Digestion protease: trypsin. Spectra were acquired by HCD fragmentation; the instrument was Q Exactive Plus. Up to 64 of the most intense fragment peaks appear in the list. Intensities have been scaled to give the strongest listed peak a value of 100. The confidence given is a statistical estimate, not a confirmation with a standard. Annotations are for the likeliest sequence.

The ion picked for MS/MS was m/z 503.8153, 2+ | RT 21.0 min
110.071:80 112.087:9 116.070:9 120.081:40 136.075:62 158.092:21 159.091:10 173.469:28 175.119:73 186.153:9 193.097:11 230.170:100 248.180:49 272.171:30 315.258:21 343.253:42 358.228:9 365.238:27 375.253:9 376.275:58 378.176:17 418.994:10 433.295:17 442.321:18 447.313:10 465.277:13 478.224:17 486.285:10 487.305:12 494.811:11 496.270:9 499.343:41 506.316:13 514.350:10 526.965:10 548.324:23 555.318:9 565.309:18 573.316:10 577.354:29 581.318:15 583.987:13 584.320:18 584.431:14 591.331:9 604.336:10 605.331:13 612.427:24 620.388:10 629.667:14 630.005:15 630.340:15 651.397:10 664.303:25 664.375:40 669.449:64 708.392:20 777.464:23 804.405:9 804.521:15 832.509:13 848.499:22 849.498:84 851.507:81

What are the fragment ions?
y1 = 175.119; y5 = 565.309; y6 = 664.375; b1 = 343.253; b2 = 442.321; b3 = 499.343; b4 = 612.427; b5 = 669.449; b6 = 832.509; y1-NH3 = 158.092; y3-NH3 = 378.176; a1 = 315.258; a4 = 584.431; a6 = 804.521; precursor-H2O²⁺ = 494.811; immonium R-NH3 = 112.087; immonium Y = 136.075; whole tag = 230.170

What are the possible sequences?
(+229.16)-LVGIGYR
Match probability: 0.99

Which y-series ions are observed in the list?
y1, y5 and y6.

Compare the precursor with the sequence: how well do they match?
theoretical_mz=503.8160; error=-1.3 ppm.

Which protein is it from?
Large ribosomal subunit protein uL6m (CTHT_0043460, G0S8U5, Chaetomium thermophilum), residues 159 to 165.